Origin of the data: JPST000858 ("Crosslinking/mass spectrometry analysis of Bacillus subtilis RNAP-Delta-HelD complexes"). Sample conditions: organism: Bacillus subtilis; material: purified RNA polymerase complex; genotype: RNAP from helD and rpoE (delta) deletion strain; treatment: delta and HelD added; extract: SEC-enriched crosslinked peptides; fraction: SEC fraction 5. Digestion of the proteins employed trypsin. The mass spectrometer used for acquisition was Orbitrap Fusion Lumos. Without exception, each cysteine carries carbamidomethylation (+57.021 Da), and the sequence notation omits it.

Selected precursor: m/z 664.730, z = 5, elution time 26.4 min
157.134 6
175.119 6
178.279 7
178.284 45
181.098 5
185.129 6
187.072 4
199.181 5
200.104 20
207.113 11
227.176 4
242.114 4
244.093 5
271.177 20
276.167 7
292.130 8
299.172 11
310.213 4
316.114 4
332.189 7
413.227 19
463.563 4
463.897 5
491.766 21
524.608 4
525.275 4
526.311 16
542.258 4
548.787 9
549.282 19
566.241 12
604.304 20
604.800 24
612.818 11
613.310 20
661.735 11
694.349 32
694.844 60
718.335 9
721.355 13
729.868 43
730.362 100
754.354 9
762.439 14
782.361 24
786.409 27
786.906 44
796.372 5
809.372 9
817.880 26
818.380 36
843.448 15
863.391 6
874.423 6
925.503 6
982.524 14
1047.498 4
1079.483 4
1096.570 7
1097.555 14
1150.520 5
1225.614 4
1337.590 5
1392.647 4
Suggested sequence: EGAIGEGM(+15.99)VFKDANEALLAYQNGYVHLHTR (confidence 0.50); else EGAIGEGM(+15.99)VFKDANEAILAYQNGYVHLHTR (confidence 0.50)
These differ only by I and L, which have the same mass.
Peak identities (first sequence):
- y1, 175.119
- b2, 187.072
- GEG internal, 244.093
- y2, 276.167
- GAIG internal, 299.172
- y5²⁺, 332.189
- y3, 413.227
- y8²⁺, 491.766
- y13³⁺, 524.608
- y4, 526.311
- y9²⁺, 548.787
- y10-NH3²⁺, 604.304
- y10²⁺, 612.818
- y27⁵⁺, 613.310
- y11²⁺, 694.349
- b14²⁺, 718.335
- y12-NH3²⁺, 721.355
- y12²⁺, 729.868
- y6, 762.439
- y13²⁺, 786.409
- y13²⁺+i, 786.906
- b16-H2O²⁺, 809.372
- b16²⁺, 818.380
- y7, 925.503
- y8, 982.524
- y9, 1096.570